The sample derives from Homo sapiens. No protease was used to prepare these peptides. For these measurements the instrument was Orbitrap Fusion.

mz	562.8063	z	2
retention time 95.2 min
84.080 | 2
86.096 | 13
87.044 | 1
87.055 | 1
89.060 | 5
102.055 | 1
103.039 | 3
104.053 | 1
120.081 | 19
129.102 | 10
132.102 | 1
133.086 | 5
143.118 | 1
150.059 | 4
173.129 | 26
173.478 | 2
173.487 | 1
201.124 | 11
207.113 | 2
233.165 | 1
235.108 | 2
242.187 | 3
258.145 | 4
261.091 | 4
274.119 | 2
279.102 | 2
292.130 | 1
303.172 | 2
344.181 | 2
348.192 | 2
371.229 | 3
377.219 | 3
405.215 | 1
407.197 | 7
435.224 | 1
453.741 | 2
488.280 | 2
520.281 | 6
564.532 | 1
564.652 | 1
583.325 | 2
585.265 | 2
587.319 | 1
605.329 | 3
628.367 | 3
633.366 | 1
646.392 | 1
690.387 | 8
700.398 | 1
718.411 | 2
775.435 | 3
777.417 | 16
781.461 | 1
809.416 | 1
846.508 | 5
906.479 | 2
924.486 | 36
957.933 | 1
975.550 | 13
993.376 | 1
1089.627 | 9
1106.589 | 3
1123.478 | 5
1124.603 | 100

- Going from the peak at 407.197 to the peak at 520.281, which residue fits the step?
  The separation is 113.084, consistent with leucine or isoleucine (L/I) at residue mass 113.084.

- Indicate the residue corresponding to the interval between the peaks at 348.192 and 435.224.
  The interval measures 87.032 and matches serine (S), residue mass 87.032.

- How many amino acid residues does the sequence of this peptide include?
  10 residues in total.

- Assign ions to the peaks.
  150.059,y1
279.102,y2
407.197,y3
520.281,y4
633.366,y5
690.387,y6
777.417,y7
924.486,y8
201.124,b2
348.192,b3
435.224,b4
605.329,b6
718.411,b7
846.508,b8
975.550,b9
488.280,b9++
261.091,y2-H2O
906.479,y8-H2O
453.741,y8-H2O++
587.319,b6-H2O
700.398,b7-H2O
173.129,a2
1124.603,prec
207.113,int FS-CO
235.108,int FS
242.187,int LK
258.145,int KE
274.119,int FSG-H2O
292.130,int FSG
371.229,int LKE
405.215,int LFSG
84.080,imm. K-NH3
86.096,imm. L/I
102.055,imm. E
104.053,imm. M
120.081,imm. F

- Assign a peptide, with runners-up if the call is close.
  SLFSGILKEM 99%

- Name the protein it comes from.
  DNA-dependent protein kinase catalytic subunit (PRKDC, P78527), residues 2811 to 2820.

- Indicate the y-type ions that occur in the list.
  y1, y2, y3, y4, y5, y6, y7 and y8.